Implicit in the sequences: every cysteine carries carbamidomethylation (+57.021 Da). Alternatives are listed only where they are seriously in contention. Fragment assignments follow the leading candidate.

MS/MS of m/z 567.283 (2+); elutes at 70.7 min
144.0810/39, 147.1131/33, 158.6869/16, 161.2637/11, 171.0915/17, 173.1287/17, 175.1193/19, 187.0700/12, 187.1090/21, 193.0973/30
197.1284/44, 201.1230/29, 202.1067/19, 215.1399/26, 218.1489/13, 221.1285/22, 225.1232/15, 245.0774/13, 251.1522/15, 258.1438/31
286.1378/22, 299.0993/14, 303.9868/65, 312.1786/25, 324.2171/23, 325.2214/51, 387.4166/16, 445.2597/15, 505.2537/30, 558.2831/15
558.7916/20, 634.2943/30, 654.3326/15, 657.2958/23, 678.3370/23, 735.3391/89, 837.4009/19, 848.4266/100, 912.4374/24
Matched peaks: 175.12 y1 +R, 505.25 y4 +WSG, 634.29 y5 +E, 735.34 y6 +T, 848.43 y7 +L, 286.14 b3 +DGI, 258.14 a3, 558.28 p-18^2
Peptide call: DGILTEWSGR 0.99
Monoisotopic mass: 1132.5513 Da | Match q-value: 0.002 | Source protein: Family with sequence similarity 91 member A1 (FAM91A1, A0AAA9TVP9) | Residues: 816-825 | Observed mass: 1132.551 Da | Stretches of unproven order: D1-I3, W7-G9

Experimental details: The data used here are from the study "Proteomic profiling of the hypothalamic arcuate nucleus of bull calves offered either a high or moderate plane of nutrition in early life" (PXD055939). Sample species: Bos taurus. Sample details: material: hypothalamic arcuate nucleus. The peptides result from digestion with trypsin. Instrument = Q Exactive HF; fragmentation = HCD.